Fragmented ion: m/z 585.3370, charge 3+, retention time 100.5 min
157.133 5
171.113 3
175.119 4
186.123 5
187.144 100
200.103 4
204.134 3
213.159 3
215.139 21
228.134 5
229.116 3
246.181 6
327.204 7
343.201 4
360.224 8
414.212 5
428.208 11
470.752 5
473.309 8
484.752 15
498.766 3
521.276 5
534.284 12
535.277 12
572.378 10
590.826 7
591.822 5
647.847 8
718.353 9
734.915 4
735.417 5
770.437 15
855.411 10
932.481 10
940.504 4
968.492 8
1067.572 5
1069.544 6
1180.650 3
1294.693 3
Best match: TLAIDRFDHIVLNVK
Estimated probability: 0.99
Calculated monoisotopic mass: 1752.9887 Da; Precursor mass error: +0.3 ppm; Intensity explained: 62%; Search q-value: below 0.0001; Protein's organism: Cupriavidus metallidurans; Observed mass: 1752.989 Da; Residues whose order the peaks leave open: T1-L2, I4-D8, V14-K15
Ion assignments: 246.18 = y2 | 360.22 = y3 | 473.31 = y4 | 572.38 = y5 | 734.92 = y12 2+ | 770.44 = y13 2+ | 215.14 = b2 | 932.48 = b8 | 1069.54 = b9 | 535.28 = b9 2+ | 591.82 = b10 2+ | 343.20 = y3-NH3 | 187.14 = a2 | 213.16 = int(IV) | 228.13 = int(LN) | 327.20 = int(VLN) | 735.42 = y12 2+ iso1

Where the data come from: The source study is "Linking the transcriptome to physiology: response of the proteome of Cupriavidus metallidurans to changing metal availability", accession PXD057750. Sample: Cupriavidus metallidurans CH34. The protein sample was treated with trypsin for digestion. MS/MS on Orbitrap Exploris 480, fragmentation by HCD.